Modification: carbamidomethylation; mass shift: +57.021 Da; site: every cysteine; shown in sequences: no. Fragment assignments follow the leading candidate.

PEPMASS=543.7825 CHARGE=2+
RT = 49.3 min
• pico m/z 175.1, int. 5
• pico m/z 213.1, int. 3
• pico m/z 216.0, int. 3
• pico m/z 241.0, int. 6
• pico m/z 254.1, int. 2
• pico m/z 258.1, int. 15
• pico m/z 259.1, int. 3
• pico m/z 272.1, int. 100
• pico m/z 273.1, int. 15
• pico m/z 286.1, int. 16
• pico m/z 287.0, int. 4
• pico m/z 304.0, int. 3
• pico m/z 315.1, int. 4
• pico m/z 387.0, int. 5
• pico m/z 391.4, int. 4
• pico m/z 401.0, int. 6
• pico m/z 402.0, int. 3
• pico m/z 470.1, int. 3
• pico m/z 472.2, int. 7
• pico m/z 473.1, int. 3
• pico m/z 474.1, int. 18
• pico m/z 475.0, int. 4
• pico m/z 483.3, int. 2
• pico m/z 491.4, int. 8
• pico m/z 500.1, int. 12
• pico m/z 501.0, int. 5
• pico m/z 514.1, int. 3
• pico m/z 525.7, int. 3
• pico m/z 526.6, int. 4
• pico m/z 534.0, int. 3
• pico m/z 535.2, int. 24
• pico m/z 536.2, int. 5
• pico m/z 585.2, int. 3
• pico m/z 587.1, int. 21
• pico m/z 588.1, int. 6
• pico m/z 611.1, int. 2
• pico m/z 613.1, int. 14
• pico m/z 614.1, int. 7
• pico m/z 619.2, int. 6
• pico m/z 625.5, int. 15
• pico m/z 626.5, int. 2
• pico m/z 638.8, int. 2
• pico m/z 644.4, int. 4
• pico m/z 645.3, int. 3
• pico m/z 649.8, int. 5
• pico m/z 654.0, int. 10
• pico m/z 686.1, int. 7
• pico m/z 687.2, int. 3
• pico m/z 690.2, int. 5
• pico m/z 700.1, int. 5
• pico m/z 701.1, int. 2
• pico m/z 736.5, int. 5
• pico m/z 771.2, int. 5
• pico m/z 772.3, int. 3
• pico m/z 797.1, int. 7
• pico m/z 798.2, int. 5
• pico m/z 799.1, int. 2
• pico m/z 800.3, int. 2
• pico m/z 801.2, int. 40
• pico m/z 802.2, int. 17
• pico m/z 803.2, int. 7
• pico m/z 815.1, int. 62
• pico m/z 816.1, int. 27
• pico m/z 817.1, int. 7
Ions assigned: 258.1 = a2+; 272.1 = y2+; 286.1 = b2+; 387.0 = y3+; 474.1 = y4+; 475.0 = y4+ 13C; 500.1 = b4+; 501.0 = b4+ 13C; 585.2 = a5+; 587.1 = y5+; 588.1 = y5+ 13C; 613.1 = b5+; 614.1 = b5+ 13C; 686.1 = y6+; 687.2 = y6+ 13C; 700.1 = b6+; 701.1 = b6+ 13C; 797.1 = b7-H2O+; 801.2 = y7+; 802.2 = y7+ 13C; 815.1 = b7+; 816.1 = b7+ 13C
Candidate sequences:
1. WVDVLSDPR (0.99)
Theoretical neutral mass: 1085.5506 Da; Intensity explained: 64%; Bonds covered: 6 of 8; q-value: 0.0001; Order not shown by the fragments: W1-V2, P8-R9

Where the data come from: Cleavage enzyme: trypsin. Fragmented by CID. MS2 resolution: low (0.5 m/z tolerance).